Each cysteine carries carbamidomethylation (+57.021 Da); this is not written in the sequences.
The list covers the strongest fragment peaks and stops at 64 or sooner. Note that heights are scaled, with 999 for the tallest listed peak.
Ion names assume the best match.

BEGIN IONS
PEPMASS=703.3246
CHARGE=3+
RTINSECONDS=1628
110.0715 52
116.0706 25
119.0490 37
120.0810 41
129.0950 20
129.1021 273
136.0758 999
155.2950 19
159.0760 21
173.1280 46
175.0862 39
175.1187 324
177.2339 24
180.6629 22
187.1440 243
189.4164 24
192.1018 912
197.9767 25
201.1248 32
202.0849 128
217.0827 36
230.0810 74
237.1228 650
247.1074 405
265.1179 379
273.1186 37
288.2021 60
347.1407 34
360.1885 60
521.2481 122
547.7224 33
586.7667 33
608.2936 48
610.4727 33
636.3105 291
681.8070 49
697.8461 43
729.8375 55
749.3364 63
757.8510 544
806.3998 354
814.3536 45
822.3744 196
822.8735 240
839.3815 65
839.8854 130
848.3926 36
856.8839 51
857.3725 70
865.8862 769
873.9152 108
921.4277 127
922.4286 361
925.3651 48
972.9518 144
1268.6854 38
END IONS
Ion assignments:
175.12,y1 +R
521.25,y4 +SCV
806.40,y6 +WV
921.43,y7 +D
636.31,y10 2+ +GHR
757.85,y13 2+ +GGE
822.37,y14 2+ +E
865.89,y15 2+ +S
922.43,y16 2+ +I
972.95,y17 2+ +T
265.12,b2 +YT
749.34,y13-NH3 2+
856.88,y15-H2O 2+
857.37,y15-NH3 2+
247.11,b2-H2O
360.19,b3-H2O
237.12,a2
173.13,int IS-CO
201.12,int IS
217.08,int SE
347.14,int VSC
110.07,immonium H
136.08,immonium Y
822.87,y14 2+ isotope
Proposed sequence: YTISEGGEGHRDWVSCVR [99%]
Error: -1.0 ppm
Intensity explained: 69%
Cleavages seen: 10 of 17
Protein match: Small ribosomal subunit protein RACK1z (RACK1A, O24456)
Protein positions: 140-157
Taxon: Arabidopsis thaliana
Measured neutral mass: 2106.952 Da
Stretches of unproven order: G6-E8, G9-R11, W13-V14, S15-V17

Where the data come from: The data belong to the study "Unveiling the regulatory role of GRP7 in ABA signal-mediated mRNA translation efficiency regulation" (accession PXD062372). Sample organism: Arabidopsis thaliana. Proteolysis: trypsin. The peptide ions were fragmented by HCD.